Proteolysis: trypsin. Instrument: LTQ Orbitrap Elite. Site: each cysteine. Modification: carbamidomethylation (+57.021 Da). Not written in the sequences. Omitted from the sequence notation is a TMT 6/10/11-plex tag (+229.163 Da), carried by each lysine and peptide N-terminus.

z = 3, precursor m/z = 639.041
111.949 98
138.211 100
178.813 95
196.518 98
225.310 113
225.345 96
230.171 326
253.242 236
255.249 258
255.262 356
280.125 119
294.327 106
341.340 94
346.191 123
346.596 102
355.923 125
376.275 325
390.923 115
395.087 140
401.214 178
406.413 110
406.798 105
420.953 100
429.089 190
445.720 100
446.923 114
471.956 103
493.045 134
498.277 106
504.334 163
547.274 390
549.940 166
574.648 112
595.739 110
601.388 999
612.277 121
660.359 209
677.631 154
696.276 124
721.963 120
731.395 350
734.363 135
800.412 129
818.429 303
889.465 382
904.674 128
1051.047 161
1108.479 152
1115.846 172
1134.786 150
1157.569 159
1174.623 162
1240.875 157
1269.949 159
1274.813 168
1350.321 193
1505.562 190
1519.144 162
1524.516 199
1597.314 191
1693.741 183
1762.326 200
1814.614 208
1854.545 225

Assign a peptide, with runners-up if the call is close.
AN[+0.9840]MIASALAQIPQK
Match confidence: 95%

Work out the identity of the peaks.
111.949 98 ?
138.211 100 ?
178.813 95 ?
196.518 98 ?
225.310 113 ?
225.345 96 ?
230.171 326 cleaved tag
253.242 236 ?
255.249 258 ?
255.262 356 ?
280.125 119 ?
294.327 106 ?
341.340 94 ?
346.191 123 ?
346.596 102 ?
355.923 125 ?
376.275 325 y1
390.923 115 ?
395.087 140 ?
401.214 178 ?
406.413 110 ?
406.798 105 ?
420.953 100 ?
429.089 190 ?
445.720 100 ?
446.923 114 ?
471.956 103 ?
493.045 134 ?
498.277 106 ?
504.334 163 y2
547.274 390 b3
549.940 166 ?
574.648 112 ?
595.739 110 ?
601.388 999 y3
612.277 121 ?
660.359 209 b4
677.631 154 ?
696.276 124 ?
721.963 120 ?
731.395 350 b5
734.363 135 ?
800.412 129 b6-H2O
818.429 303 b6
889.465 382 b7
904.674 128 ?
1051.047 161 ?
1108.479 152 ?
1115.846 172 ?
1134.786 150 ?
1157.569 159 ?
1174.623 162 ?
1240.875 157 ?
1269.949 159 ?
1274.813 168 ?
1350.321 193 ?
1505.562 190 ?
1519.144 162 ?
1524.516 199 ?
1597.314 191 ?
1693.741 183 ?
1762.326 200 ?
1814.614 208 ?
1854.545 225 ?

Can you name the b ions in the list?
b3, b4, b5, b6 and b7.

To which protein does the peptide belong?
UDP-glucuronosyltransferase (A0A3Q2D3P6), residues 320 to 333; the same sequence is also encoded elsewhere (other genes: 1).